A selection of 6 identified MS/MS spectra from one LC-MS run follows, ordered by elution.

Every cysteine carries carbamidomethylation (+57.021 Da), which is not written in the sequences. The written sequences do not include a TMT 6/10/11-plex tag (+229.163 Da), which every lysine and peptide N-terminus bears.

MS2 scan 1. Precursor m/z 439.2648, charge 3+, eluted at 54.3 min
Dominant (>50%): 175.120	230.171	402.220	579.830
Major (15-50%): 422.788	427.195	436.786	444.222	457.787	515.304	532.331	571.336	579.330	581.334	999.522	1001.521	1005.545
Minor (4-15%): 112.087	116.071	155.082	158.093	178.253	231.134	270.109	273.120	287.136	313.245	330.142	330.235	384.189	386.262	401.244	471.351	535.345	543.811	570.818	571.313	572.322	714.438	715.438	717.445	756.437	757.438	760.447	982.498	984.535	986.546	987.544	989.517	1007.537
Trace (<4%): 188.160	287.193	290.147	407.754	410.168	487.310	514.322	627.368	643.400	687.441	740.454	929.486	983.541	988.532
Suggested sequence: GDLKPGDR - almost certain
Peak identities: {"112.09": "R-NH3 immonium", "155.08": "internal PG", "158.09": "y1-NH3", "175.12": "y1", "230.17": "cleaved tag", "270.11": "internal PGD", "273.12": "y2-NH3", "287.19": "b1", "290.15": "y2", "330.14": "y3-NH3", "401.24": "y5++", "402.22": "b2", "427.20": "y4-NH3", "436.79": "b4++", "444.22": "y4", "457.79": "y6++", "471.35": "internal LK", "487.31": "a3", "515.30": "b3", "571.34": "b7++", "627.37": "internal KPGD"}

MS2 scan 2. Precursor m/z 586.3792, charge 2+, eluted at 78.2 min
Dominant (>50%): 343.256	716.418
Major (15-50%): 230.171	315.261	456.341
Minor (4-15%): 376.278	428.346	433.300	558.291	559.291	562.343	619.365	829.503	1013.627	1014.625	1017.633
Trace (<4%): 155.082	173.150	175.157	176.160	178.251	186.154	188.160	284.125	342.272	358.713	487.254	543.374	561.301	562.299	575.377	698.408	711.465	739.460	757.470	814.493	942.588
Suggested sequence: LIPGEGK - almost certain
Peak identities: {"155.08": "internal PG", "230.17": "cleaved tag", "284.13": "internal PGE", "315.26": "a1", "343.26": "b1", "358.71": "y5++", "376.28": "y1", "428.35": "a2", "433.30": "y2", "456.34": "b2", "562.34": "y3", "619.37": "y4", "698.41": "y5-H2O", "711.47": "a5", "716.42": "y5", "739.46": "b5", "829.50": "y6"}

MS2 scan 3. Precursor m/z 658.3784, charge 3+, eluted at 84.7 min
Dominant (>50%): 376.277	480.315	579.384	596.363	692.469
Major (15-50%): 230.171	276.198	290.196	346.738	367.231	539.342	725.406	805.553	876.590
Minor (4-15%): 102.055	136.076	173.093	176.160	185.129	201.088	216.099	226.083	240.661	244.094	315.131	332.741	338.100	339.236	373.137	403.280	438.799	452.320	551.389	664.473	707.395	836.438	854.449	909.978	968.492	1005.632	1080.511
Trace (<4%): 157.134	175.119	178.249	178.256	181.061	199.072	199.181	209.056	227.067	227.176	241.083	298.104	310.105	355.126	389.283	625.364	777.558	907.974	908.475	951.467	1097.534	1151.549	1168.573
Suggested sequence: HLVLLAENEEGYK - almost certain
Peak identities: {"102.06": "E immonium", "136.08": "Y immonium", "157.13": "internal LA-CO", "173.09": "internal AE-CO", "185.13": "internal LA", "199.18": "internal LL-CO", "201.09": "internal AE", "216.10": "internal EN-CO", "226.08": "internal EN-H2O", "227.18": "internal LL", "230.17": "cleaved tag", "240.66": "b2++", "244.09": "internal EN", "290.20": "b3++", "315.13": "internal AEN", "339.24": "a1", "346.74": "b4++", "355.13": "internal ENE-H2O", "367.23": "b1", "373.14": "internal ENE", "376.28": "y1", "403.28": "b5++", "438.80": "b6++", "452.32": "a2", "480.32": "b2", "539.34": "y2", "551.39": "a3", "579.38": "b3", "596.36": "y3", "664.47": "a4", "692.47": "b4", "707.40": "y4-H2O", "725.41": "y4", "777.56": "a5", "805.55": "b5", "836.44": "y5-H2O", "854.45": "y5", "876.59": "b6", "951.47": "y6-NH3", "968.49": "y6", "1005.63": "b7", "1080.51": "y7-NH3", "1097.53": "y7", "1151.55": "y8-NH3", "1168.57": "y8"}

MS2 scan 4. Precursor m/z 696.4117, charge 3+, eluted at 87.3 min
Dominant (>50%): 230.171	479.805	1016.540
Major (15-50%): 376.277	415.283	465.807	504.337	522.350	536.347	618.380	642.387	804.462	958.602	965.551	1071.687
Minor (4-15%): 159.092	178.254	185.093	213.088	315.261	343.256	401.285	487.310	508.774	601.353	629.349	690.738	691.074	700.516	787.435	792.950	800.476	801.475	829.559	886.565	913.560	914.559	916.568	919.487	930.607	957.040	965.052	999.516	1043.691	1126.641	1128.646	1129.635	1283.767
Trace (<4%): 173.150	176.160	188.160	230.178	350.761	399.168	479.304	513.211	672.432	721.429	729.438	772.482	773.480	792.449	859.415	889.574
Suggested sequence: LKEEIPDWNQK - almost certain
Peak identities: {"159.09": "W immonium", "185.09": "internal PD-CO", "213.09": "internal PD", "230.17": "cleaved tag", "315.26": "a1", "343.26": "b1", "350.76": "b2++", "376.28": "y1", "399.17": "internal PDW", "415.28": "b3++", "479.81": "b4++", "487.31": "y2-NH3", "504.34": "y2", "508.77": "y6++", "513.21": "internal PDWN", "536.35": "b5++", "601.35": "y3-NH3", "618.38": "y3", "642.39": "b7++", "690.74": "precursor-NH3+++", "691.07": "precursor-NH3+++ M+1", "700.52": "b2", "729.44": "internal KEEI", "787.44": "y4-NH3", "792.45": "b9++", "792.95": "b9++ M+1", "804.46": "y4", "829.56": "b3", "919.49": "y5", "930.61": "a4", "958.60": "b4", "999.52": "y6-NH3", "1016.54": "y6", "1043.69": "a5", "1071.69": "b5", "1129.64": "y7", "1283.77": "b7"}

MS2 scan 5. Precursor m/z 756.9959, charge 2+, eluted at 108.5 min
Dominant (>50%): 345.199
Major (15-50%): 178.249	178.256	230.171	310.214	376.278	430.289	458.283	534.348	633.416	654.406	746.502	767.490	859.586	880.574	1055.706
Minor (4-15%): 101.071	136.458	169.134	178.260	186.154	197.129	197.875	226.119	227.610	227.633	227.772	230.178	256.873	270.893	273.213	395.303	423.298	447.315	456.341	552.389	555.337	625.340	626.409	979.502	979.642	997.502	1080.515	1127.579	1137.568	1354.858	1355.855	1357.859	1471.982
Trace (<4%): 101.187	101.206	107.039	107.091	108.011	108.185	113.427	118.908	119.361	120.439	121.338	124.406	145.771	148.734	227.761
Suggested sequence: DIPVLLVSAK - almost certain
Peak identities: {"169.13": "internal PV-CO", "197.13": "internal PV", "230.17": "cleaved tag", "310.21": "internal IPV", "345.20": "b1", "376.28": "y1", "423.30": "internal IPVL", "447.32": "y2", "458.28": "b2", "534.35": "y3", "555.34": "b3", "626.41": "a4", "633.42": "y4", "654.41": "b4", "746.50": "y5", "767.49": "b5", "859.59": "y6", "880.57": "b6", "979.64": "b7", "1055.71": "y8"}

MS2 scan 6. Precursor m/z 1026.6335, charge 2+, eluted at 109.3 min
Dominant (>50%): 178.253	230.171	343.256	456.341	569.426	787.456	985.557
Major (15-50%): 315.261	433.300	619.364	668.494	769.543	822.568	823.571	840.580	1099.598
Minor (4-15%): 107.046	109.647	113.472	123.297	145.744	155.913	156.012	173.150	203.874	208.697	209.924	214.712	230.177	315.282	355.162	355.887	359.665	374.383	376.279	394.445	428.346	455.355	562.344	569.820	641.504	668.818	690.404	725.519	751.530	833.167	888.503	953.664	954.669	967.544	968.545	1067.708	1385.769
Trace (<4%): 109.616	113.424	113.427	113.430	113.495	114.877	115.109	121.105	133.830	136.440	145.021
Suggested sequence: LILVTAINPTPAGEGK - almost certain
Peak identities: {"230.17": "cleaved tag", "315.26": "a1", "343.26": "b1", "355.16": "internal PAGE", "376.28": "y1", "428.35": "a2", "433.30": "y2", "456.34": "b2", "562.34": "y3", "569.43": "b3", "619.36": "y4", "668.49": "b4", "690.40": "y5", "751.53": "b5-H2O", "769.54": "b5", "787.46": "y6", "822.57": "b6-H2O", "823.57": "b6-H2O M+1", "840.58": "b6", "888.50": "y7", "953.66": "b7", "954.67": "b7 M+1", "967.54": "y8-H2O", "968.55": "y8-H2O M+1", "985.56": "y8", "1067.71": "b8", "1099.60": "y9"}

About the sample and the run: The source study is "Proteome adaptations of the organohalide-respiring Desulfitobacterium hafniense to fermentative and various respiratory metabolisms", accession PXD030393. The biological source of the sample is Desulfitobacterium hafniense DCB-2. Recorded for this sample: strain: DCB-2; material: cells; extract: OFF-Gel peptide fraction; fraction: 03. Digest: trypsin. These are HCD spectra acquired on Orbitrap Fusion Lumos.